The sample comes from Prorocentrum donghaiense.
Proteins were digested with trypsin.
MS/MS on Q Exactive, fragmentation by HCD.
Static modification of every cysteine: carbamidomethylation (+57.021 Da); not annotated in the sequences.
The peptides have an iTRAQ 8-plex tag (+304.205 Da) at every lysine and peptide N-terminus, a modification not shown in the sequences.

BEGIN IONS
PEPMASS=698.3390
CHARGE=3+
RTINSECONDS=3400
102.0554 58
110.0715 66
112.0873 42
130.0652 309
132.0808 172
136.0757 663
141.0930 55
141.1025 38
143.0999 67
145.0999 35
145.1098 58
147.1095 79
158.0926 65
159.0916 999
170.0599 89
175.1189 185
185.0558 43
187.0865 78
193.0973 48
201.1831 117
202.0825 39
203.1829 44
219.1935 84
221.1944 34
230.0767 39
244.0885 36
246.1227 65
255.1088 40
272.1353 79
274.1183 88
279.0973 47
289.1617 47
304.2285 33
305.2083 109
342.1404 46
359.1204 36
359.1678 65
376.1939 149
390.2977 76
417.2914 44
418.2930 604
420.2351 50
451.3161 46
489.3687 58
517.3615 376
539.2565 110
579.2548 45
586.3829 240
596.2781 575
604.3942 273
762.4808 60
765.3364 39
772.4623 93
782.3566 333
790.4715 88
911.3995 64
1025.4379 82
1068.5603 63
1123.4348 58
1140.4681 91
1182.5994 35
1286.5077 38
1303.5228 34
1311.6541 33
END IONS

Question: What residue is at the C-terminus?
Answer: Residue: arginine (R).

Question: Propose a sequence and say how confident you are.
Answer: LVSWYDNEWGYSNR
Match confidence: almost certain, 99%
Close rivals: -

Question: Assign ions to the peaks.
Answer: 102.0554 is imm(E); 112.0873 is imm(R-17); 136.0757 is imm(Y); 158.0926 is y1-17; 159.0916 is imm(W); 175.1189 is y1; 202.0825 is internal SN; 230.0767 is internal DN; 246.1227 is internal SW-28; 272.1353 is y2-17; 274.1183 is internal SW; 279.0973 is internal YD; 289.1617 is y2; 359.1204 is internal DNE; 359.1678 is y3-17; 376.1939 is y3; 390.2977 is a1; 418.2930 is b1; 489.3687 is a2; 517.3615 is b2; 539.2565 is y4; 579.2548 is y5-17; 586.3829 is b3-18; 596.2781 is y5; 604.3942 is b3; 762.4808 is a4; 765.3364 is y6-17; 772.4623 is b4-18; 782.3566 is y6; 790.4715 is b4; 911.3995 is y7; 1025.4379 is y8; 1068.5603 is b6; 1123.4348 is y9-17; 1140.4681 is y9; 1182.5994 is b7; 1286.5077 is y10-17; 1303.5228 is y10; 1311.6541 is b8

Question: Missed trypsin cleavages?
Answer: There are none.

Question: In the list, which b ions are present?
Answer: b1, b2, b3, b4, b6, b7 and b8.

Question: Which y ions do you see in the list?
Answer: y1, y2, y3, y4, y5, y6, y7, y8, y9 and y10.